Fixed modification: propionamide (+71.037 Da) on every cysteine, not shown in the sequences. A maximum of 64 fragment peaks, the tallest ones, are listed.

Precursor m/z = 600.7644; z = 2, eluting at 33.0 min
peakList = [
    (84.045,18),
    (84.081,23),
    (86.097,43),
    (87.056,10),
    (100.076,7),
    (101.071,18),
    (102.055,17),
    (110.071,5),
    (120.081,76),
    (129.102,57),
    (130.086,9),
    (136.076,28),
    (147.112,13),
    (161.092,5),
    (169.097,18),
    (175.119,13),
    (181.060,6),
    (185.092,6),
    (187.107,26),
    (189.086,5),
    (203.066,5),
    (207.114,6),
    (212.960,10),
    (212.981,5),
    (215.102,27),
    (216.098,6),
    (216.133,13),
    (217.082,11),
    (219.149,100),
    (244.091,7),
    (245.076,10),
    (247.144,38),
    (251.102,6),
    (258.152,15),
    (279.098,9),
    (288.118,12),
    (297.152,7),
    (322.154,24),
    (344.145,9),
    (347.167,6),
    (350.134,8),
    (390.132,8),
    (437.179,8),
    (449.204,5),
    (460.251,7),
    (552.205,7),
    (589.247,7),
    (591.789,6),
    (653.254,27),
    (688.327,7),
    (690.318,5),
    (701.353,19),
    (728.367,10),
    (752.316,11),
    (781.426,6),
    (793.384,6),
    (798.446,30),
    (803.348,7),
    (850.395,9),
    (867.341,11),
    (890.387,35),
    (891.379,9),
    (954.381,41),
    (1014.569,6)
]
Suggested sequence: VFSDVTDDM(+15.99)R (secure, 99%)
PTMs: oxidation on M9 | Molecular formula: C49H77N13O20S | Calculated mass: 1199.5129 Da | Precursor mass error: +1.2 ppm | Cleavages seen: 8 of 9 | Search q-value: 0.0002 | Protein match: Aldehyde dehydrogenase 1A1 (ALDH1A1, P48644) | Residues: 386-395
Fragment ions:
120.081  imm F
175.119  y1+
219.149  a2+
247.144  b2+
322.154  y2+
350.134  internal FSD
437.179  y3+
449.204  b4+
552.205  y4+
653.254  y5+
688.327  y6-CH4SO+
752.316  y6+
803.348  y7-CH4SO+
867.341  y7+
890.387  y8-CH4SO+
954.381  y8+

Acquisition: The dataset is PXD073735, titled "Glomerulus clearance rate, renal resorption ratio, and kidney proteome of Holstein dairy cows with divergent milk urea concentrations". The material is from Bos taurus. Conditions of this sample: strain: German Holstein; material: kidney cortex and medulla; medium: total mixed ration, 15% crude protein. Protein digestion was performed with trypsin. Data acquired on Q Exactive HF.